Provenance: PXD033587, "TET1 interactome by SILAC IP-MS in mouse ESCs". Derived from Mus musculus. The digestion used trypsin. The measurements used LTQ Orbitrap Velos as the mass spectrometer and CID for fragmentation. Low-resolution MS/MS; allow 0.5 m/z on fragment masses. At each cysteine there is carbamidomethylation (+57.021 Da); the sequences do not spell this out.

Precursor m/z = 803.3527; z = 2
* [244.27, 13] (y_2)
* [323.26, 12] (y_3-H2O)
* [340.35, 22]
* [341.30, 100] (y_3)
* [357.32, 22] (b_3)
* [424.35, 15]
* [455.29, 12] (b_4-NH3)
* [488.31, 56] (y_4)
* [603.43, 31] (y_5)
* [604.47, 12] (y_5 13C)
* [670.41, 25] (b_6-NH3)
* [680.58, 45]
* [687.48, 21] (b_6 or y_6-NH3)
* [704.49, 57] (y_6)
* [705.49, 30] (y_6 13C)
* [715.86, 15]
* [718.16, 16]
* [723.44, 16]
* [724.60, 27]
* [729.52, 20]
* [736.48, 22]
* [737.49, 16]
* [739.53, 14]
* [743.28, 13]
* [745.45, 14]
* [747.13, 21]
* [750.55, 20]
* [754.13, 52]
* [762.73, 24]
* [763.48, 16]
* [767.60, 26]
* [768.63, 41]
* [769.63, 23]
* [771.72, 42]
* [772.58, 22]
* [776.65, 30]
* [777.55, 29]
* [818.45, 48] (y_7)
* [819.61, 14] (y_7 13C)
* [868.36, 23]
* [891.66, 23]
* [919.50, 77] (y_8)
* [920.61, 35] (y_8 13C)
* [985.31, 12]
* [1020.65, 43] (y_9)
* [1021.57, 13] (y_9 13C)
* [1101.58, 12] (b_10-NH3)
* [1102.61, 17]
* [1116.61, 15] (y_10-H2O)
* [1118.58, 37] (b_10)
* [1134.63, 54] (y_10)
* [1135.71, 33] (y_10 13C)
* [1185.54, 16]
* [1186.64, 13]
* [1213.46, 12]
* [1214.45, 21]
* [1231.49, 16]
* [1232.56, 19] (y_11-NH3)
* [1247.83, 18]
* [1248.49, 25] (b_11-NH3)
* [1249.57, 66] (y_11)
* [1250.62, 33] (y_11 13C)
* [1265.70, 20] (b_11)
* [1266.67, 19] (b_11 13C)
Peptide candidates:
- NNQDNTTNTDM[Oxidation]PPK [0.99]
Modifications: oxidation on M11
Bonds covered: 10 of 13
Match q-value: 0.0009
Protein match: Telomere-associated protein RIF1 (Rif1, Q6PR54)
Taxon: Mus musculus
Observed mass: 1604.691 Da